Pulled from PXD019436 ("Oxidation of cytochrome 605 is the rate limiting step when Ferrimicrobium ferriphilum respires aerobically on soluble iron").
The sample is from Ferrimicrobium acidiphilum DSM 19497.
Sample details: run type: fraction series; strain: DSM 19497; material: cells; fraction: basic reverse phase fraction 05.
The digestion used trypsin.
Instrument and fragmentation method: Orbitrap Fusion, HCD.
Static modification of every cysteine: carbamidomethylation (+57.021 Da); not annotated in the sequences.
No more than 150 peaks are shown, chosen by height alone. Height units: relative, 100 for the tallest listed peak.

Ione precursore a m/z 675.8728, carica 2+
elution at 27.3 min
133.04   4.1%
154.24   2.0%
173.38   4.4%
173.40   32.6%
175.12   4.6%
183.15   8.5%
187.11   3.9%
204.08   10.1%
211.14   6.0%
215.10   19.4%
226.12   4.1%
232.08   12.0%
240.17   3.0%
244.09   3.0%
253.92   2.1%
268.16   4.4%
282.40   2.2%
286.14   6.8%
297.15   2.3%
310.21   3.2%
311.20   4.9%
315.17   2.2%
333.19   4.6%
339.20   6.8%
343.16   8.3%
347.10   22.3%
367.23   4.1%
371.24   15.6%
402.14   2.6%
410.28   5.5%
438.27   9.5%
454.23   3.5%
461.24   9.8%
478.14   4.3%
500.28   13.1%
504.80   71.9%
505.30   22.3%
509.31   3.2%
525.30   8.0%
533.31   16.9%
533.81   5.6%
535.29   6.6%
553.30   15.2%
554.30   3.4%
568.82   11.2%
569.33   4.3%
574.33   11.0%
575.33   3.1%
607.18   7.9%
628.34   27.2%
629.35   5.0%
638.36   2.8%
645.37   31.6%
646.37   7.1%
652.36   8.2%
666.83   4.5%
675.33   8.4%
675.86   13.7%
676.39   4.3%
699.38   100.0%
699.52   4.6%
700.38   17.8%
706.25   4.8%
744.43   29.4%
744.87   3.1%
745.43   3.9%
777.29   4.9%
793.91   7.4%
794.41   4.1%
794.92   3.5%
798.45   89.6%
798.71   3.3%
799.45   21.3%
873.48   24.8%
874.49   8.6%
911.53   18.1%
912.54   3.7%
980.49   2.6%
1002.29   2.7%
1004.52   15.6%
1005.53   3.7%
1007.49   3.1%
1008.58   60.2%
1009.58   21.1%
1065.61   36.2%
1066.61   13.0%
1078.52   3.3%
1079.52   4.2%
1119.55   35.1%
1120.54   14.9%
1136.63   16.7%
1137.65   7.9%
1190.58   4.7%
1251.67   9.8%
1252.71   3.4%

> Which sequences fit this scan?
{"VDAGPIVAQEPVR": 0.99}

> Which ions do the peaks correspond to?
175.12,y1
183.15,internal PI-28
187.11,a2
211.14,internal PI
215.10,b2
226.12,internal AGP
244.09,internal DAG
268.16,internal GPI
286.14,b3
310.21,internal PIV
315.17,a4
339.20,internal AGPI
343.16,b4
367.23,internal GPIV
371.24,y3
454.23,internal QEPV
500.28,y4
504.80,y9^2+
505.30,y9^2+ M+1
509.31,internal PIVAQ
525.30,a6
533.31,y10^2+
533.81,y10^2+ M+1
535.29,b6-18
553.30,b6
554.30,b6 M+1
568.82,y11^2+
569.33,y11^2+ M+1
628.34,y5
629.35,y5 M+1
652.36,b7
699.38,y6
700.38,y6 M+1
798.45,y7
799.45,y7 M+1
911.53,y8
1008.58,y9
1009.58,y9 M+1
1065.61,y10
1066.61,y10 M+1
1136.63,y11
1251.67,y12